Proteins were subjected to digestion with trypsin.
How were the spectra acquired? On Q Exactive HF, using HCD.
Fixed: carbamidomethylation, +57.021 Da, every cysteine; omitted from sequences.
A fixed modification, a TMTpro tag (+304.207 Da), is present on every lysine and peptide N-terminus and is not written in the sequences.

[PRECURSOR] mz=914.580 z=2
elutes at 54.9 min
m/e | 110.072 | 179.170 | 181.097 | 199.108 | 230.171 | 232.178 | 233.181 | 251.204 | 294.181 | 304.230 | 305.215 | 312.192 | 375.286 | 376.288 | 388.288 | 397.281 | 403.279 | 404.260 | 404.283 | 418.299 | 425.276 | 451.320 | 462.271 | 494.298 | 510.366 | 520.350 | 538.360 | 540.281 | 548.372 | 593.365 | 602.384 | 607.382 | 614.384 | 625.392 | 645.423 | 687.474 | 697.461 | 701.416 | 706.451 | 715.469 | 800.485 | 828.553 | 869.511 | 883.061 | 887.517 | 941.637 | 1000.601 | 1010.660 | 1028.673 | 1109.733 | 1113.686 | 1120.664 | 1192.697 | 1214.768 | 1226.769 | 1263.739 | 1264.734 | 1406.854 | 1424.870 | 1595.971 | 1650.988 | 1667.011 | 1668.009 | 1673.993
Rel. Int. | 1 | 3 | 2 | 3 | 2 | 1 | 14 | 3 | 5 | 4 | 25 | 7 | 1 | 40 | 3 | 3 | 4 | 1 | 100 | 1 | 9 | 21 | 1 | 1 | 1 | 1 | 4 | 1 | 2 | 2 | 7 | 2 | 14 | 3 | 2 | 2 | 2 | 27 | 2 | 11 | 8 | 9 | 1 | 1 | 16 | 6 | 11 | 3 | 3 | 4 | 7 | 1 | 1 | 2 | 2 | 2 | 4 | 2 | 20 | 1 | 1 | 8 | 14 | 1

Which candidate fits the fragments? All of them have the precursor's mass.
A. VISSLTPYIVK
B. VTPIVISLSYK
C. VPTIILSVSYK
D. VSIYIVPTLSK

C = VPTIILSVSYK. b and y ions with a match: 3 for A, 10 for B, 16 for C and 5 for D.

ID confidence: almost certain, 99%
Fragment assignments:
181.10: int(PT-H2O)
199.11: int(PT)
294.18: int(PTI-H2O)
305.22: cleaved tag
312.19: int(PTI)
376.29: a1
404.28: b1
425.28: int(PTII)
451.32: y1
538.36: int(PTIIL)
602.38: b3
614.38: y2
625.39: int(PTIILS)
687.47: a4
697.46: b4-H2O
701.42: y3
715.47: b4
800.49: y4
828.55: b5
869.51: y5-H2O
887.52: y5
941.64: b6
1000.60: y6
1010.66: b7-H2O
1028.67: b7
1109.73: b8-H2O
1113.69: y7
1214.77: b9
1226.77: y8
1406.85: y10-H2O
1424.87: y10